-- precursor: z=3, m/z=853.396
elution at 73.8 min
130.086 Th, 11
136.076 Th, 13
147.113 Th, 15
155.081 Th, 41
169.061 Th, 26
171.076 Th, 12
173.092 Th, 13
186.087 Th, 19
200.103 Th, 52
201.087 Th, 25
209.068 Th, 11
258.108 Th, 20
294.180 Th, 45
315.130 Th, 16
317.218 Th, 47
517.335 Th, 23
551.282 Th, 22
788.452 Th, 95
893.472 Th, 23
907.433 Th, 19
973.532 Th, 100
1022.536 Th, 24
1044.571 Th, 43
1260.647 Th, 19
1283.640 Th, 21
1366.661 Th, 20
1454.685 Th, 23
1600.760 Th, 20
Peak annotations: 130.09 y1-NH3, 136.08 immonium Y, 147.11 y1, 169.06 b2-NH3, 173.09 internal EA-CO, 186.09 b2, 201.09 internal EA, 258.11 internal EAG, 315.13 b3, 317.22 y3, 517.34 y5, 788.45 y8, 973.53 y10, 1044.57 y11, 1260.65 y13
Top hit: ANEPTYFTVDC[+57.0215]SEAGQGDVSIGIK (high)
Mods: carbamidomethylation on C11 | Chemical formula: C109H168N28O41S | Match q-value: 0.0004 | From protein: Filamin-C (Flnc, Q8VHX6) | Organism: Mus musculus | Measured neutral mass: 2557.166 Da

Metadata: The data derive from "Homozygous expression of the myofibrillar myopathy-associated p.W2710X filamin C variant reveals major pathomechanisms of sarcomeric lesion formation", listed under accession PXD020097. Species: Mus musculus. Conditions of this sample: material: soleus muscle fiber sarcoplasm, laser-microdissected; extract: tryptic digest. The peptides result from digestion with trypsin. Spectrometer: Q Exactive.